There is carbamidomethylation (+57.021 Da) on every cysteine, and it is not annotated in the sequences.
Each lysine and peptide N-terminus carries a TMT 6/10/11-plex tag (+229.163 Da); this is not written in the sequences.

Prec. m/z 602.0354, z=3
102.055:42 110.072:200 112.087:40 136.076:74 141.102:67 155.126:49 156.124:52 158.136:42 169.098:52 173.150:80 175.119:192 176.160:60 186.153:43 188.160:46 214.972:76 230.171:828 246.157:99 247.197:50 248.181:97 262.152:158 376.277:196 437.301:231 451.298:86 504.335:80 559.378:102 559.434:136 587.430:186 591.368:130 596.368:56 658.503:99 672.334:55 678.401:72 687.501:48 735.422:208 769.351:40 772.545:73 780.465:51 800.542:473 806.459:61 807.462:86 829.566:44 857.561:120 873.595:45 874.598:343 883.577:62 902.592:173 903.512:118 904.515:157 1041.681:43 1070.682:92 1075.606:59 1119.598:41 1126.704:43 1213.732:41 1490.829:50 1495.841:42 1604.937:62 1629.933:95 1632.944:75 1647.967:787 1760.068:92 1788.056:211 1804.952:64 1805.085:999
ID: KVNTPAGSSQK [99%]
Modifications: only the fixed ones | Theoretical neutral mass: 1803.0823 Da | Intensity explained: 33% | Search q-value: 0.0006 | Protein match: Vacuolar protein sorting-associated protein 72 homolog (VPS72, Q15906) | Species: Homo sapiens | Observed mass: 1803.084 Da | Order not shown by the fragments: V2-N3
Peak assignments:
mz,ion
376.277,y1 +K
504.335,y2 +Q
591.368,y3 +S
678.401,y4 +S
735.422,y5 +G
806.459,y6 +A
903.512,y7 +P
587.430,b1 +K
800.542,b3 +VN
451.298,b4++ +T
1126.704,b7 +PAG
1213.732,b8 +S
883.577,b4-H2O
559.434,a1
658.503,a2
772.545,a3
230.171,whole tag

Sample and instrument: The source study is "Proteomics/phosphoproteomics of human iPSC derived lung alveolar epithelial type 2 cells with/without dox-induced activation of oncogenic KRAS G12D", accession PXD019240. Sample species: Homo sapiens. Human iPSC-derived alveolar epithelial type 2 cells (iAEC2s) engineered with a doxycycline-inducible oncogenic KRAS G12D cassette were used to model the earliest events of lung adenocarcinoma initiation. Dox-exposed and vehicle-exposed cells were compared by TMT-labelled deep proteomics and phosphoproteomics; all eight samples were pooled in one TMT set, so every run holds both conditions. Experimental condition: strain: iPSC line with NKX2-1 GFP and SFTPC tdTomato reporters; material: iPSC-derived alveolar epithelial type 2 cells; genotype: doxycycline-inducible KRAS G12D in AAVS1; extract: whole proteome; tmt mix: doxycycline vs vehicle. Protease for the digest: trypsin. Data were collected on Q Exactive HF-X. The software merged each recognised isotope cluster into one peak at charge 1.